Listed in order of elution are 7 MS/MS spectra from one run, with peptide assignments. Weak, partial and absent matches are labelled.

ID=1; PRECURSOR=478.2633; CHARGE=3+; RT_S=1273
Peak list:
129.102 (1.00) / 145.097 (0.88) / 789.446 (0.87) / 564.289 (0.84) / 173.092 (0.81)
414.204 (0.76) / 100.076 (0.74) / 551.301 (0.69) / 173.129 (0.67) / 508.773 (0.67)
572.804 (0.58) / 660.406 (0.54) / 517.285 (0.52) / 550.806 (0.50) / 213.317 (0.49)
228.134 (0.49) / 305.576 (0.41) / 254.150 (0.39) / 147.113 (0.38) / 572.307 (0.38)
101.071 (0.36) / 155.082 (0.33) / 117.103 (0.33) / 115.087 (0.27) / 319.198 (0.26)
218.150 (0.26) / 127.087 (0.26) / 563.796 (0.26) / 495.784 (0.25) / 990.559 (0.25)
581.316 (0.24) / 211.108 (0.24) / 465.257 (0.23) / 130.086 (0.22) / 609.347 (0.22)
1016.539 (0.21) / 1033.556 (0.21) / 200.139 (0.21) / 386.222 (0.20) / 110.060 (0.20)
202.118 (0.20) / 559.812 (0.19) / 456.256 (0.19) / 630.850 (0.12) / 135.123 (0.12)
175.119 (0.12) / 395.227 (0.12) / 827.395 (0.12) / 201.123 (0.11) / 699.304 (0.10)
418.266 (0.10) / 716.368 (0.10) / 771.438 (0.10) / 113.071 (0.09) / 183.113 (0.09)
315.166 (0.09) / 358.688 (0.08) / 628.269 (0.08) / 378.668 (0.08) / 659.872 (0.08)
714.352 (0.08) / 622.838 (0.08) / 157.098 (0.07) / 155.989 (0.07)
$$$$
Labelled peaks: [(147.11, "y1 +K"), (218.15, "y2 +A"), (319.20, "y3 +T"), (418.27, "y4 +V"), (660.41, "y7 +GGK"), (789.45, "y8 +E"), (395.23, "y8 2+"), (1033.56, "y10 +SR(cit)"), (517.29, "y10 2+"), (581.32, "y11 2+ +Q"), (630.85, "y12 2+ +V"), (173.09, "b2 +AT"), (129.10, "y1-H2O"), (130.09, "y1-NH3"), (200.14, "y2-H2O"), (201.12, "y2-NH3"), (771.44, "y8-H2O"), (386.22, "y8-H2O 2+"), (465.26, "y9-NH3 2+"), (1016.54, "y10-NH3"), (508.77, "y10-NH3 2+"), (572.31, "y11-H2O 2+"), (572.80, "y11-NH3 2+"), (155.08, "b2-H2O"), (254.15, "b3-H2O"), (145.10, "a2"), (228.13, "int. VQ"), (315.17, "int. VQS"), (101.07, "Imm-Q")]
Putative IDs:
1) ATVQSR(cit)EGGKVTAK [0.90]
Chemical formula: C59H105N19O22

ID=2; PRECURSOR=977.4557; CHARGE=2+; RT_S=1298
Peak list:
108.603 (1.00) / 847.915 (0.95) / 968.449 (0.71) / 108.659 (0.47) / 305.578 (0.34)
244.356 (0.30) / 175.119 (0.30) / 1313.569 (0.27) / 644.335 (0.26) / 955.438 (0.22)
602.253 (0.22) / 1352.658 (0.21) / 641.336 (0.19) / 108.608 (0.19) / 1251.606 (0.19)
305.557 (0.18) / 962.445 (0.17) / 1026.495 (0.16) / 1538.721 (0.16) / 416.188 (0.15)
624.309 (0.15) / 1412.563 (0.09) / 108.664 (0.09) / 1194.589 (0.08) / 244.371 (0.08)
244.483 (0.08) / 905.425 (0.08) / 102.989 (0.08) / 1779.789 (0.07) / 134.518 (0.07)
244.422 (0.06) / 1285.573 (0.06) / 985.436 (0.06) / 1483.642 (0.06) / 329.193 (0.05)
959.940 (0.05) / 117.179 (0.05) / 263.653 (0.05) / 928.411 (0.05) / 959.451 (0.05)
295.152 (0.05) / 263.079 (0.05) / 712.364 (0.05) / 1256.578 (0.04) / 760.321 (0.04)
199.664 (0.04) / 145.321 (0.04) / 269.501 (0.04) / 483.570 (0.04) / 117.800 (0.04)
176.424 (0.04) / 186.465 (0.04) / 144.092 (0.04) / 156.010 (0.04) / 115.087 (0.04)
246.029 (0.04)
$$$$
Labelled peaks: [(175.12, "y1 +R"), (641.34, "y7"), (1026.50, "y12"), (1194.59, "y14 +PA"), (1251.61, "y15 +G"), (1352.66, "y16 +T"), (1538.72, "y18 +GE"), (847.92, "y19 2+ +R"), (905.43, "y20 2+ +D"), (416.19, "b4"), (602.25, "b6 +GE"), (760.32, "b8 +TG"), (928.41, "b10 +PA"), (985.44, "b11 +G"), (1313.57, "b15"), (1483.64, "b17 +P(ox)G"), (1779.79, "b21"), (624.31, "y7-NH3"), (1285.57, "a15"), (968.45, "precursor-H2O 2+")]
Putative IDs:
1) SGDRGETGPAGP(ox)SGAP(ox)GPAGAR [0.70]

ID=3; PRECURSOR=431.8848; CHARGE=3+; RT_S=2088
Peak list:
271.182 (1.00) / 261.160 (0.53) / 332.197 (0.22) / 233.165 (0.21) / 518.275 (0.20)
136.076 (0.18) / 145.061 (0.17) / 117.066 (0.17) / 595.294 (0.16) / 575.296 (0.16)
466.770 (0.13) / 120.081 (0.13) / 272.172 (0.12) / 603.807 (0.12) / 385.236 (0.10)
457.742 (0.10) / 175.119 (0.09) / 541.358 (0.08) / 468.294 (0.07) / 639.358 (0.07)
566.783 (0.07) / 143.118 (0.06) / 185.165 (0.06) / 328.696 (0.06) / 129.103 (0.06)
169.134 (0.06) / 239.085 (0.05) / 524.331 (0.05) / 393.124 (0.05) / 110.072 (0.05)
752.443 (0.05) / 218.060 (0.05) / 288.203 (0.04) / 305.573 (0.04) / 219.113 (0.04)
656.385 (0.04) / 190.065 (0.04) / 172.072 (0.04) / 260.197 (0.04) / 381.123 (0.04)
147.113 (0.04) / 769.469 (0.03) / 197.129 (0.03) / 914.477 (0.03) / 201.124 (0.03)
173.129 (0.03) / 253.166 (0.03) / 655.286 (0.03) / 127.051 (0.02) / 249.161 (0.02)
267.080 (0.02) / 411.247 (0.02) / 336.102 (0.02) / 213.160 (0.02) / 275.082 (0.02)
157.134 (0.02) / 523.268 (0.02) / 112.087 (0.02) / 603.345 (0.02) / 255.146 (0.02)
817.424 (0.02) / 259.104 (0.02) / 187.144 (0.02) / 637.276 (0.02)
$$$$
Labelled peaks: [(175.12, "y1 +R"), (272.17, "y2 +P"), (541.36, "y4 +IR"), (271.18, "y4 2+"), (656.39, "y5 +D"), (328.70, "y5 2+"), (769.47, "y6 +L"), (385.24, "y6 2+"), (466.77, "y7 2+ +Y"), (518.28, "y8 2+ +C"), (575.30, "y9 2+ +N"), (603.81, "y10 2+ +G"), (145.06, "b2 +SG"), (259.10, "b3 +N"), (255.15, "y2-NH3"), (411.25, "y3-NH3"), (524.33, "y4-NH3"), (639.36, "y5-NH3"), (752.44, "y6-NH3"), (566.78, "y9-NH3 2+"), (595.29, "y10-NH3 2+"), (127.05, "b2-H2O"), (117.07, "a2"), (172.07, "int. GN"), (190.07, "int. NC-CO"), (218.06, "int. NC"), (239.09, "int. CY-CO"), (267.08, "int. CY"), (275.08, "int. GNC"), (381.12, "int. NCY"), (112.09, "Imm-R-NH3"), (136.08, "Imm-Y")]
Putative IDs:
1) SGNCYLDIRPR [0.99]
Chemical formula: C54H88N18O17S

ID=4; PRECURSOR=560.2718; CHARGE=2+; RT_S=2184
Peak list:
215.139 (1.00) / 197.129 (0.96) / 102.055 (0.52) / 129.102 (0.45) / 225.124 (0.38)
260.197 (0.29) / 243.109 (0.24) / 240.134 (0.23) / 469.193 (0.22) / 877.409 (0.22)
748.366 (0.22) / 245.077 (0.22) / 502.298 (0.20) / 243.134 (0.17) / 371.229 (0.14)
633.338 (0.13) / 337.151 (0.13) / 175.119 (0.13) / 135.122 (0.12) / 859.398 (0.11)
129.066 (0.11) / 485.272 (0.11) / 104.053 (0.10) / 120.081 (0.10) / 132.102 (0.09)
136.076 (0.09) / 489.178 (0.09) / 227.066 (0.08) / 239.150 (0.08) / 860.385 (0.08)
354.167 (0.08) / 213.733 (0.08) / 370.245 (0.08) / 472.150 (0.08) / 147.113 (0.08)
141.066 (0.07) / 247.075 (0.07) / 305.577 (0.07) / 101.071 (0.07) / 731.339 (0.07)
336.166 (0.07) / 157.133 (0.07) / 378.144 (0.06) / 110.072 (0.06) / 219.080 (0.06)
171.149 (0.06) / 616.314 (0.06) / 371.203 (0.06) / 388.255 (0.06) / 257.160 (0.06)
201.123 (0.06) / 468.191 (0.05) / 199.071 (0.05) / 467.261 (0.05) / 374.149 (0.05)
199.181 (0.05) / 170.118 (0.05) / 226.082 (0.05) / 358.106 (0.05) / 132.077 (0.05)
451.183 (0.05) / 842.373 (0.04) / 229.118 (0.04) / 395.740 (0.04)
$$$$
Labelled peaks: [(132.10, "y1 +L"), (260.20, "y2 +K"), (388.26, "y3 +Q"), (502.30, "y4 +N"), (633.34, "y5 +M"), (748.37, "y6 +D"), (877.41, "y7 +E"), (243.13, "b2 +EL"), (370.25, "y3-H2O"), (371.23, "y3-NH3"), (485.27, "y4-NH3"), (616.31, "y5-NH3"), (731.34, "y6-NH3"), (859.40, "y7-H2O"), (860.39, "y7-NH3"), (225.12, "b2-H2O"), (354.17, "b3-H2O"), (469.19, "b4-H2O"), (102.06, "a1"), (215.14, "a2"), (219.08, "int. DM-CO"), (227.07, "int. ED-H2O"), (243.11, "int. NQ"), (245.08, "int. ED"), (247.08, "int. DM"), (257.16, "int. QK"), (371.20, "int. NQK"), (374.15, "int. MNQ"), (489.18, "int. DMNQ"), (101.07, "Imm-Q"), (104.05, "Imm-M")]
Putative IDs:
1) ELEDMNQKL [0.99]
Chemical formula: C46H78N12O18S

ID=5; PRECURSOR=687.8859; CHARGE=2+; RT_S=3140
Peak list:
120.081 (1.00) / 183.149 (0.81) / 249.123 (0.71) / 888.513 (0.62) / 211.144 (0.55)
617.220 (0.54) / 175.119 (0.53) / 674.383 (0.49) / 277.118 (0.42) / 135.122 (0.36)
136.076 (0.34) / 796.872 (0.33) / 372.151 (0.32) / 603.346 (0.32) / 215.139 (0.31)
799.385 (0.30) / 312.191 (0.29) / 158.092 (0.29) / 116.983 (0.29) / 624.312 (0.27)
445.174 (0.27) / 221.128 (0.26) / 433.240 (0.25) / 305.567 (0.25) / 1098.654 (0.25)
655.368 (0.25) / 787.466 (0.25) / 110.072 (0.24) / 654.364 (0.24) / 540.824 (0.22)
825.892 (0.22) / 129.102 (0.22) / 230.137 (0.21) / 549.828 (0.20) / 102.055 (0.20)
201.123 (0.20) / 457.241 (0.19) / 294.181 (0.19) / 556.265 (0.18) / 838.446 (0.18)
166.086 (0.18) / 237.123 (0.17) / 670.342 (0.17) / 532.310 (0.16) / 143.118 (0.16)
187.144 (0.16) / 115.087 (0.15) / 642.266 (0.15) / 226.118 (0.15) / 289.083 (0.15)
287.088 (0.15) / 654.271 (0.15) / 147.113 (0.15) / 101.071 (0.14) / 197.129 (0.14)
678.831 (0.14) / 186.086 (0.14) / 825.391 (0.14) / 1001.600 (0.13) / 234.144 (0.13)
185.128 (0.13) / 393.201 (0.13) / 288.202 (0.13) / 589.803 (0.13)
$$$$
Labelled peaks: [(147.11, "y1 +K"), (234.14, "y2 +S"), (433.24, "y5 +GAA"), (532.31, "y6 +V"), (603.35, "y7 +A"), (674.38, "y8 +A"), (787.47, "y9 +L"), (888.51, "y10 +T"), (1001.60, "y11 +L"), (1098.65, "y12 +P"), (549.83, "y12 2+"), (277.12, "b2 +FE"), (129.10, "y1-H2O"), (540.82, "y12-H2O 2+"), (249.12, "a2"), (294.18, "int. PLT-H2O"), (312.19, "int. PLT"), (102.06, "Imm-E"), (120.08, "Imm-F")]
Putative IDs:
1) FEPLTLAAVGAASK [0.99]
Chemical formula: C63H103N15O19

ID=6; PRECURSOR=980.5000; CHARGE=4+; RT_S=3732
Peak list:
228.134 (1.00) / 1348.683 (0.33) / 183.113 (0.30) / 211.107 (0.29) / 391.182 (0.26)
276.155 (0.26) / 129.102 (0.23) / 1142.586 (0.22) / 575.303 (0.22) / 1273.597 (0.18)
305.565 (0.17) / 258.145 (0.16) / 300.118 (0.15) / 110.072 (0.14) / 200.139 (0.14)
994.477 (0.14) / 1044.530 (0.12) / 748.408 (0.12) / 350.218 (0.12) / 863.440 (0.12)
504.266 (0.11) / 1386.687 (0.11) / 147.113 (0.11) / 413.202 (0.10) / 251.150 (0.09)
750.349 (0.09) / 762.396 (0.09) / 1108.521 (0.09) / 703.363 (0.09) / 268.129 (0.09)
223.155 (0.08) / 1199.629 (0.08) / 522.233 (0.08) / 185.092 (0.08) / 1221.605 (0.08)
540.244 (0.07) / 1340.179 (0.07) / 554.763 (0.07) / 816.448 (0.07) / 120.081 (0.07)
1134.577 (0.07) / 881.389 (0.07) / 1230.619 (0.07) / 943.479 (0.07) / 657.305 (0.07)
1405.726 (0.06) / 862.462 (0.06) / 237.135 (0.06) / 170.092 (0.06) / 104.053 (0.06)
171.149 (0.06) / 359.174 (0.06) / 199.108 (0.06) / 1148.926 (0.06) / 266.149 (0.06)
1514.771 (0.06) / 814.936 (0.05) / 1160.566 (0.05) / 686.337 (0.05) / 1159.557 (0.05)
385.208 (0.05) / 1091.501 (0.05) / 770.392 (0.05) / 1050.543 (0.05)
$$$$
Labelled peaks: [(147.11, "y1 +K"), (276.16, "y2 +E"), (391.18, "y3 +D"), (504.27, "y4 +I"), (575.30, "y5 +A"), (703.36, "y6 +Q"), (816.45, "y7 +L"), (1044.53, "y9 +NN"), (1159.56, "y10 +D"), (1273.60, "y11 +N"), (1386.69, "y12 +I"), (1514.77, "y13 +K"), (943.48, "y16 2+ +EEL"), (1050.54, "y18 2+ +TL"), (1142.59, "y20 2+ +PS"), (1348.68, "y24 2+"), (1230.62, "y33 3+"), (228.13, "b2 +LN"), (359.17, "b3 +M"), (1108.52, "b10"), (554.76, "b10 2+"), (1221.61, "b11 +I"), (129.10, "y1-H2O"), (258.15, "y2-H2O"), (686.34, "y6-NH3"), (1340.18, "y24-NH3 2+"), (211.11, "b2-NH3"), (1091.50, "b10-NH3"), (200.14, "a2"), (185.09, "int. PS"), (223.16, "int. HI-CO"), (237.14, "int. VH"), (251.15, "int. HI"), (300.12, "int. PSD"), (350.22, "int. LVH"), (413.20, "int. IPSD"), (657.31, "int. PSTLEE"), (104.05, "Imm-M"), (110.07, "Imm-H"), (1160.57, "y10 isotope")]
Putative IDs:
1) LNMDGNNLVHIPSDLPSTLEELKINDNNLQAIDEK at M+2 [0.99]
Chemical formula: C167H274N46O60S

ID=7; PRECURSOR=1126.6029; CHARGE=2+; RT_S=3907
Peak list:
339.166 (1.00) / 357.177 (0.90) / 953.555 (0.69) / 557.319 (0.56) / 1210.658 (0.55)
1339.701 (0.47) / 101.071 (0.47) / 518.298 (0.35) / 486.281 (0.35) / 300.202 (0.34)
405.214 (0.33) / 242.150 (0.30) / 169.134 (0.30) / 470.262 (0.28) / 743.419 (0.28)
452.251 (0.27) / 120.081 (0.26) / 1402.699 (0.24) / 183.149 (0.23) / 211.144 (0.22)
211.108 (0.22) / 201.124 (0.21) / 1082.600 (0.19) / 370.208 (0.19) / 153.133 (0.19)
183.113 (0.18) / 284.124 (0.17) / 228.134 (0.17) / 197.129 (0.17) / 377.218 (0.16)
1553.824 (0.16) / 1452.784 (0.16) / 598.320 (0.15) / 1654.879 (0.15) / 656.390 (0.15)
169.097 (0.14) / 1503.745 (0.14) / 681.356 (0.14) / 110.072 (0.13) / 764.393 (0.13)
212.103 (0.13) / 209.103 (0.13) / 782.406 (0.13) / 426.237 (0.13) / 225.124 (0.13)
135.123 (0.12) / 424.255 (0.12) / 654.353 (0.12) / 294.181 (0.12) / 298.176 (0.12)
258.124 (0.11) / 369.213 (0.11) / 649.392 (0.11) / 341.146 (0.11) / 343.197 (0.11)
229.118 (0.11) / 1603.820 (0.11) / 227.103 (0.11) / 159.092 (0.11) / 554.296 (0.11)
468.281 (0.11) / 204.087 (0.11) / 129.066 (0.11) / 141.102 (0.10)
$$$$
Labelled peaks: [(153.13, "y1 +K(+6)"), (300.20, "y2 +F"), (486.28, "y3 +W"), (557.32, "y4 +A"), (656.39, "y5 +V"), (743.42, "y6 +S"), (953.56, "y8 +PI"), (1082.60, "y9 +E"), (1210.66, "y11 +GA"), (1339.70, "y12 +E"), (1452.78, "y13 +I"), (1553.82, "y14 +T"), (1654.88, "y15 +T"), (229.12, "b2 +EV"), (357.18, "b3 +Q"), (470.26, "b4 +L"), (598.32, "b5 +Q"), (135.12, "y1-H2O"), (211.11, "b2-H2O"), (339.17, "b3-H2O"), (452.25, "b4-H2O"), (681.36, "b6-H2O"), (782.41, "b7-H2O"), (201.12, "a2"), (129.07, "int. GA"), (183.15, "int. PI-CO"), (211.14, "int. PI"), (227.10, "int. EP"), (228.13, "int. VQ"), (242.15, "int. QL"), (258.12, "int. AW"), (298.18, "int. PIS"), (343.20, "int. LQT"), (370.21, "int. QLQ"), (468.28, "int. PISVA"), (101.07, "Imm-Q"), (120.08, "Imm-F"), (159.09, "Imm-W")]
Putative IDs:
1) EVQLQTTIEGAEPISVAWFK(+6) [0.99]
Chemical formula: C97[13C]6H160N24O32

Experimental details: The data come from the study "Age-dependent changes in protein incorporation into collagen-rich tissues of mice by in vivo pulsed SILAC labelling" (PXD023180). Material from Mus musculus was analysed. Experimental condition: treatment: pulsed SILAC heavy lysine diet. The protein sample was treated with trypsin for digestion. Fragment ions were generated by HCD.